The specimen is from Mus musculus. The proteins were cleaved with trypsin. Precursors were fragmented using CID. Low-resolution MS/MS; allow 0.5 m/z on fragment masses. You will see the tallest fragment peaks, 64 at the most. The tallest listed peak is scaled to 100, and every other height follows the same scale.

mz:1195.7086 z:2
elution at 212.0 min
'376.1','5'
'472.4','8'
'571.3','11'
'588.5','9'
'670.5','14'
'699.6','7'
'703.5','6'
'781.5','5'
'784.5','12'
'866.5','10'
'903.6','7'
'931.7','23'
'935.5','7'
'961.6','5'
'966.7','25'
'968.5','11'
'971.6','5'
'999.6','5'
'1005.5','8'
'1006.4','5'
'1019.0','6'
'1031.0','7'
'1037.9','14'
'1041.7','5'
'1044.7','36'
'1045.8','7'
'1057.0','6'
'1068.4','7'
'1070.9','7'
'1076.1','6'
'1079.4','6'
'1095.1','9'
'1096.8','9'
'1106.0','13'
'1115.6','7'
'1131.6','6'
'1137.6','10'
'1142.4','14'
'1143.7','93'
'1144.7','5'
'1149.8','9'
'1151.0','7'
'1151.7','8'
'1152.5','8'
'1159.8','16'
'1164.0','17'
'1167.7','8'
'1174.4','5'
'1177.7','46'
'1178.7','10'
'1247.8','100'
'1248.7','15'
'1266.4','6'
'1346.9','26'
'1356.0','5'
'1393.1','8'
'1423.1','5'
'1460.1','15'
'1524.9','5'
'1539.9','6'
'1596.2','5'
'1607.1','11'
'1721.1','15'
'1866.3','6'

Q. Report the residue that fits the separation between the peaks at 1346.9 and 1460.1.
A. It works out to 113.2, which fits leucine or isoleucine (L/I) (residue mass 113.1).

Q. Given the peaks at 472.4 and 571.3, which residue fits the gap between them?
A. Gap of 98.9 observed, consistent with residue mass 99.1 for valine (V).

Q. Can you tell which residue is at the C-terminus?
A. That is lysine (K).

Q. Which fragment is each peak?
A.
| m/z | ion |
|---|---|
| 472.4 | b2 |
| 571.3 | b3 |
| 588.5 | y3 |
| 670.5 | b4 |
| 703.5 | y4 |
| 784.5 | b5 |
| 866.5 | y5 |
| 903.6 | a6 |
| 931.7 | b6 |
| 1044.7 | b7 |
| 1045.8 | b7 M+1 |
| 1143.7 | b8 |
| 1144.7 | b8 M+1 |
| 1247.8 | y9 |
| 1248.7 | y9 M+1 |
| 1346.9 | y10 |
| 1460.1 | y11 |
| 1524.9 | b12 |
| 1607.1 | y12 |
| 1721.1 | y13 |

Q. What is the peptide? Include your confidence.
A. [TMT6plex]-IEVVNFLVPNAVYDIVK[TMT6plex] 0.99

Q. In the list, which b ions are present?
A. b2, b3, b4, b5, b6, b7, b8 and b12.

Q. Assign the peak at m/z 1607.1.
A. It is y12 at m/z 1607.1: the last 12 residues (FLVPNAVYDIVK), charge 1+.

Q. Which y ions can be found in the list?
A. y3, y4, y5, y9, y10, y11, y12 and y13.

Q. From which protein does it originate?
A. Erlin-2 (Erlin2, Q8BFZ9), residues 89 to 105.